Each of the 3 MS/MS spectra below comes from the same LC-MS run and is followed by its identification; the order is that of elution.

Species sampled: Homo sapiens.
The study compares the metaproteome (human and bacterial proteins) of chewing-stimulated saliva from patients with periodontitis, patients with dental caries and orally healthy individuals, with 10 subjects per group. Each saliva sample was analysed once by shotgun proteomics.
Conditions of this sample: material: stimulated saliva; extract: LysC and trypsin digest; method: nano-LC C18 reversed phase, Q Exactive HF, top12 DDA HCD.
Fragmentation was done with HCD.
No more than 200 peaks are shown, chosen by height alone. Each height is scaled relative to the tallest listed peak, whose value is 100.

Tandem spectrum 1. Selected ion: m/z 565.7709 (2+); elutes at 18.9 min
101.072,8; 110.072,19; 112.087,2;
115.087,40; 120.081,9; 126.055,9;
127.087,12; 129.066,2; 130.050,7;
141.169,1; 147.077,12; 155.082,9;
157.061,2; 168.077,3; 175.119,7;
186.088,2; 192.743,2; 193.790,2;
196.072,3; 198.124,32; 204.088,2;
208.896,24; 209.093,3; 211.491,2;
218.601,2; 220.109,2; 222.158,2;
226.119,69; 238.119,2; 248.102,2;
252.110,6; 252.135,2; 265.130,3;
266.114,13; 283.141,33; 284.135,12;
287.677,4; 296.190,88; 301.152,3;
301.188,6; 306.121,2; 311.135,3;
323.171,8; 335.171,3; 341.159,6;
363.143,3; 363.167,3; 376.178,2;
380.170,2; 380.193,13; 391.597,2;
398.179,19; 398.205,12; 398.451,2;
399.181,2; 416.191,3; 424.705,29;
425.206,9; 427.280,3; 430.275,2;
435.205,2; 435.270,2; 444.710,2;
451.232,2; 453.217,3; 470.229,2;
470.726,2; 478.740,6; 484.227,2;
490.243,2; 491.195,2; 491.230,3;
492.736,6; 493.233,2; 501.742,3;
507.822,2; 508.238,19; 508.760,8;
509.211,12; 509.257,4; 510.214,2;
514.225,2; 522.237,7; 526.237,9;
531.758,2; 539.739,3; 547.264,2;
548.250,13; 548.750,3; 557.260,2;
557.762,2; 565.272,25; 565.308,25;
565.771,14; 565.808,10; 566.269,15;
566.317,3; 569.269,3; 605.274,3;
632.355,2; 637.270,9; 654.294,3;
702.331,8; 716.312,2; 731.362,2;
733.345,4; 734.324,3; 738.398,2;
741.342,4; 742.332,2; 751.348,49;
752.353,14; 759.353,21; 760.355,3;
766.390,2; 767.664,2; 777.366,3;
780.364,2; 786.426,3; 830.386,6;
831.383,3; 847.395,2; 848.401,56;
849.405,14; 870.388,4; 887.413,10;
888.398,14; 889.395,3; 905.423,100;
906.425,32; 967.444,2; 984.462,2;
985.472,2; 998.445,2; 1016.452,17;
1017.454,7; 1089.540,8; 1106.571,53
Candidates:
1. PQGPPQQGGHQ, probability 0.99
Peak labels: imm(Q) = 101.072 | imm(H) = 110.072 | int GP-CO = 127.087 | y1-H2O = 129.066 | y1-NH3 = 130.050 | y1 = 147.077 | int GP = 155.082 | int QG = 186.088 | a2 = 198.124 | b2-NH3 = 209.093 | b2 = 226.119 | int GGH = 252.110 | int GPP = 252.135 | b3-H2O = 265.130 | b3-NH3 = 266.114 | b3 = 283.141 | y2 = 284.135 | int PPQ = 323.171 | y3 = 341.159 | b4-NH3 = 363.167 | y7^2+ = 376.178 | y4-H2O = 380.170 | b4 = 380.193 | y4 = 398.179 | y4 isotope = 399.181 | y8-NH3^2+ = 416.191 | y8^2+ = 424.705 | y8^2+ isotope = 425.206 | int PPQQ = 451.232 | y9^2+ = 453.217 | b10-NH3^2+ = 484.227 | b10^2+ = 492.736 | b10^2+ isotope = 493.233 | y5-NH3 = 509.211 | y5-NH3 isotope = 510.214 | y5 = 526.237 | parent-NH3^2+ = 557.260 | parent-NH3^2+ isotope = 557.762 | int PPQQGG = 565.272 | parent^2+ = 565.771 | parent^2+ isotope = 566.269 | y6-NH3 = 637.270 | y6 = 654.294 | y7-NH3 = 734.324 | y7 = 751.348 | y7 isotope = 752.353 | b9-NH3 = 830.386 | b9-NH3 isotope = 831.383 | y8 = 848.401 | y8 isotope = 849.405 | y9-NH3 = 888.398 | y9-NH3 isotope = 889.395 | y9 = 905.423 | y9 isotope = 906.425 | b10-NH3 = 967.444 | b10 = 984.462 | b10 isotope = 985.472 | y10-NH3 = 1016.452 | y10-NH3 isotope = 1017.454

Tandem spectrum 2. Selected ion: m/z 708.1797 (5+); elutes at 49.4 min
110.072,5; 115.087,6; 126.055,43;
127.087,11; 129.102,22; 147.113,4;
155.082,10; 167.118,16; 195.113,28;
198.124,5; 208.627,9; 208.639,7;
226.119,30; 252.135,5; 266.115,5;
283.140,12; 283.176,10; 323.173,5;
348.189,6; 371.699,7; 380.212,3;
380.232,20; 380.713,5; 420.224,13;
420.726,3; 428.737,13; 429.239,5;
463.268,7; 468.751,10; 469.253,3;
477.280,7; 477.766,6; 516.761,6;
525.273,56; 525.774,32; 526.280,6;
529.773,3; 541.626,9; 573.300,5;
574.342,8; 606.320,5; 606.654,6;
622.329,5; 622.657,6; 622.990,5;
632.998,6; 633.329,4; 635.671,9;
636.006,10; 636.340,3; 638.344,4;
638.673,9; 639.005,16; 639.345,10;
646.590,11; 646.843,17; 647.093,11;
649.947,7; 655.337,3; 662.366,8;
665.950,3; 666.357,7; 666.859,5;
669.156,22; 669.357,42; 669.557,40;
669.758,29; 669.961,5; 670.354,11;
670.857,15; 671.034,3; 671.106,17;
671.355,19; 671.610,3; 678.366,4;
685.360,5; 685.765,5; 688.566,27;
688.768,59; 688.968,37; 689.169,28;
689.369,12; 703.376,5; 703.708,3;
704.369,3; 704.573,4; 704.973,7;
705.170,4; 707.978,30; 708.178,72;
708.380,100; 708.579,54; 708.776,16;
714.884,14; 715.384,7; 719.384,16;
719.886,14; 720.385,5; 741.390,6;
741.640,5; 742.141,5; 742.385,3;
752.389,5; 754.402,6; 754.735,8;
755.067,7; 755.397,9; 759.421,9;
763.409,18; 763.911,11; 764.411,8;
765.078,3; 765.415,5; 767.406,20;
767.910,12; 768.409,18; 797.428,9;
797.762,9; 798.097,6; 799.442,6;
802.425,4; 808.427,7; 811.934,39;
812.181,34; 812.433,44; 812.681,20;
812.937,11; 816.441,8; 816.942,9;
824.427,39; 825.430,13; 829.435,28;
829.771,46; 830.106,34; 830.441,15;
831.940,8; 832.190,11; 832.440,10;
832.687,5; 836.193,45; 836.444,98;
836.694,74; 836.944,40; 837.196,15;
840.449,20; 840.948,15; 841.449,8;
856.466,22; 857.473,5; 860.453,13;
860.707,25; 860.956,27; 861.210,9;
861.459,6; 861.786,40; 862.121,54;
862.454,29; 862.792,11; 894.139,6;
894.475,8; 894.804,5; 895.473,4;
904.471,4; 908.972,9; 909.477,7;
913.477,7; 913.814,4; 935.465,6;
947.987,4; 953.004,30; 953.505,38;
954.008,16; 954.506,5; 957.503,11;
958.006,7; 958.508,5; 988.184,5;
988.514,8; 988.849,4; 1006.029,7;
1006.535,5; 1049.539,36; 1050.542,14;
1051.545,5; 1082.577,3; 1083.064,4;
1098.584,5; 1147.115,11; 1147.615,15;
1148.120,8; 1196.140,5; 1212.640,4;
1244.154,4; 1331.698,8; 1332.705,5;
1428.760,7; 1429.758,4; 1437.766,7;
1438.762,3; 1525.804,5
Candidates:
1. PPPPGKPQGPPPQGGNKPQGPPPPGKPQGPPPQGGSK picked at isotope +1, probability 0.90
Peak labels: y1-H2O = 129.102 | y1 = 147.113 | a2 = 167.118 | b2 = 195.113 | int PPG = 252.135 | int PQG = 283.140 | int PGK = 283.176 | int PPQ = 323.173 | y4 = 348.189 | int PPGK = 380.232 | b9-NH3^2+ = 420.224 | b9-NH3^2+ isotope = 420.726 | b9^2+ = 428.737 | b9^2+ isotope = 429.239 | b10-NH3^2+ = 468.751 | b10-NH3^2+ isotope = 469.253 | int PPPGK = 477.280 | y11-NH3^2+ = 516.761 | y11^2+ = 525.273 | y11^2+ isotope = 525.774 | y11^2+ 2nd isotope = 526.280 | y17^3+ = 541.626 | y6 = 573.300 | y20^3+ = 635.671 | y20^3+ isotope = 636.006 | y20^3+ 2nd isotope = 636.340 | b13^2+ = 638.344 | b20^3+ = 638.673 | b20^3+ isotope = 639.005 | b20^3+ 2nd isotope = 639.345 | y14^2+ = 666.357 | y14^2+ isotope = 666.859 | y35^5+ = 669.156 | y35^5+ isotope = 669.357 | y35^5+ 2nd isotope = 669.557 | y35^5+ 3rd isotope = 669.758 | y21^3+ = 678.366 | y36^5+ = 688.566 | y36^5+ isotope = 688.768 | y36^5+ 2nd isotope = 688.968 | y36^5+ 3rd isotope = 689.169 | b22^3+ = 703.376 | b22^3+ isotope = 703.708 | parent-H2O^5+ = 704.369 | parent-NH3^5+ = 704.573 | parent^5+ = 707.978 | parent^5+ isotope = 708.178 | parent^5+ 2nd isotope = 708.380 | parent^5+ 3rd isotope = 708.579 | y15^2+ = 714.884 | y15^2+ isotope = 715.384 | b16^2+ = 752.389 | y24^3+ = 754.402 | y24^3+ isotope = 754.735 | y24^3+ 2nd isotope = 755.067 | y24^3+ 3rd isotope = 755.397 | y16^2+ = 763.409 | y16^2+ isotope = 763.911 | y16^2+ 2nd isotope = 764.411 | y8 = 767.406 | y8 isotope = 768.409 | b8 = 799.442 | y17^2+ = 811.934 | y17^2+ isotope = 812.433 | y17^2+ 2nd isotope = 812.937 | b17^2+ = 816.441 | b17^2+ isotope = 816.942 | y9 = 824.427 | y9 isotope = 825.430 | y26^3+ = 829.435 | y26^3+ isotope = 829.771 | y26^3+ 2nd isotope = 830.106 | y26^3+ 3rd isotope = 830.441 | y18-NH3^2+ = 831.940 | y18-NH3^2+ isotope = 832.440 | y18^2+ = 840.449 | y18^2+ isotope = 840.948 | y18^2+ 2nd isotope = 841.449 | b9 = 856.466 | b9 isotope = 857.473 | y27^3+ = 861.786 | y27^3+ isotope = 862.121 | y27^3+ 2nd isotope = 862.454 | y27^3+ 3rd isotope = 862.792 | y28^3+ = 894.139 | y28^3+ isotope = 894.475 | y28^3+ 2nd isotope = 894.804 | y19^2+ = 904.471 | y10-NH3 = 935.465 | y20^2+ = 953.004 | y20^2+ isotope = 953.505 | y20^2+ 2nd isotope = 954.008 | y20^2+ 3rd isotope = 954.506 | b20^2+ = 957.503 | b20^2+ isotope = 958.006 | b20^2+ 2nd isotope = 958.508 | y31^3+ = 988.184 | y31^3+ isotope = 988.514 | y31^3+ 2nd isotope = 988.849 | b21^2+ = 1006.029 | b21^2+ isotope = 1006.535 | y11 = 1049.539 | y11 isotope = 1050.542 | y11 2nd isotope = 1051.545 | b34^3+ = 1082.577 | y14 = 1331.698 | y14 isotope = 1332.705 | y15 = 1428.760 | y15 isotope = 1429.758 | y16 = 1525.804

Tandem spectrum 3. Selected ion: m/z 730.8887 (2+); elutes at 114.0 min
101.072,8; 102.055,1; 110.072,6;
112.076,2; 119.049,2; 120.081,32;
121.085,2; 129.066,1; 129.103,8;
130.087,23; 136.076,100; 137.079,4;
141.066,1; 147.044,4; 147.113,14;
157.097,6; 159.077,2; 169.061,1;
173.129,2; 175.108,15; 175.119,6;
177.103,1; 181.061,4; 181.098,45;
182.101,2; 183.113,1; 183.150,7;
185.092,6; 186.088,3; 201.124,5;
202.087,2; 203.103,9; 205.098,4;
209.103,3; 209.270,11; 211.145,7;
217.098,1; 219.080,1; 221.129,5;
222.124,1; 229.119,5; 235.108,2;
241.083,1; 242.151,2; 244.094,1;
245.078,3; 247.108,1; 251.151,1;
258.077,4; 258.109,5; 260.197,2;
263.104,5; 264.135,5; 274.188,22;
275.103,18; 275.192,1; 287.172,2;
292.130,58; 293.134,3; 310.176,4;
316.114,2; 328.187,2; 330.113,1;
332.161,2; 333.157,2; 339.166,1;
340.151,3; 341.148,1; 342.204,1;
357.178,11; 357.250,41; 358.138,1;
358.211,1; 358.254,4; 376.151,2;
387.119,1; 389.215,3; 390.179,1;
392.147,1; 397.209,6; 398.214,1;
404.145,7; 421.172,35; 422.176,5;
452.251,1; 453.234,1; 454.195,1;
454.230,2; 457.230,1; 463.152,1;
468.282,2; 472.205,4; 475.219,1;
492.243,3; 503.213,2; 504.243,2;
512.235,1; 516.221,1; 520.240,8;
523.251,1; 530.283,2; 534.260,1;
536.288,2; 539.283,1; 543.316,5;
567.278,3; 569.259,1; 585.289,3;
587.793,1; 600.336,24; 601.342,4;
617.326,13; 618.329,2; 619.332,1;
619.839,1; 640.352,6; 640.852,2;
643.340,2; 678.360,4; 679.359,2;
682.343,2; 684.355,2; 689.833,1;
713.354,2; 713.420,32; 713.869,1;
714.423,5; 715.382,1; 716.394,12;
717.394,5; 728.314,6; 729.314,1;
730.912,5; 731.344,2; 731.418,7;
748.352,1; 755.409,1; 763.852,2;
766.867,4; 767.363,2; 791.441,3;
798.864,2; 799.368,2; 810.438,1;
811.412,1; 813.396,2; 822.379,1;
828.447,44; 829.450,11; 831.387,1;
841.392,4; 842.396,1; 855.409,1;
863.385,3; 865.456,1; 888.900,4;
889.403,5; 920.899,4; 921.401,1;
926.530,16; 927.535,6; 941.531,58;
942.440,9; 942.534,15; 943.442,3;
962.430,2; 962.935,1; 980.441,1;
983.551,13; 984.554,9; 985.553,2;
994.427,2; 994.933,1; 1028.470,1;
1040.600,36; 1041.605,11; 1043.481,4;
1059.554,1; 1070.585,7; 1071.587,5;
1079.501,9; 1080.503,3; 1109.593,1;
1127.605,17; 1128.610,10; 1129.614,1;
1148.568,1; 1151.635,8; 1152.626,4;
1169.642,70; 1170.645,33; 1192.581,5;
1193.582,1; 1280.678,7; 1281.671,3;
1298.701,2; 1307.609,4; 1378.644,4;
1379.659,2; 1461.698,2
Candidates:
1. YQEVIDLGGEPIK, probability 0.99
Peak labels: imm(Q) = 101.072 | imm(E) = 102.055 | y1-H2O = 129.103 | y1-NH3 = 130.087 | imm(Y) = 136.076 | imm(Y) isotope = 137.079 | y1 = 147.113 | int PI-CO = 183.150 | int EV-CO = 201.124 | int PI = 211.145 | int EV = 229.119 | int GGE = 244.094 | int QE = 258.109 | y2 = 260.197 | a2 = 264.135 | b2-NH3 = 275.103 | b2 = 292.130 | b2 isotope = 293.134 | int VID = 328.187 | int QEV-H2O = 339.166 | int GGEP = 341.148 | int EVI = 342.204 | int QEV = 357.178 | y3 = 357.250 | y3 isotope = 358.254 | int GEPI = 397.209 | int GEPI isotope = 398.214 | b3-NH3 = 404.145 | b3 = 421.172 | b3 isotope = 422.176 | int EVID = 457.230 | y4-H2O = 468.282 | a4 = 492.243 | b4-NH3 = 503.213 | b4 = 520.240 | y5 = 543.316 | y6 = 600.336 | y6 isotope = 601.342 | y12-H2O^2+ = 640.352 | y12-H2O^2+ isotope = 640.852 | y7 = 713.420 | y7 isotope = 714.423 | b6 = 748.352 | y8-H2O = 810.438 | y8 = 828.447 | y8 isotope = 829.450 | y9 = 941.531 | y9 isotope = 942.534 | y10 = 1040.600 | y10 isotope = 1041.605 | y11-H2O = 1151.635 | y11 = 1169.642 | y11 isotope = 1170.645 | y12-NH3 = 1280.678 | y12-NH3 isotope = 1281.671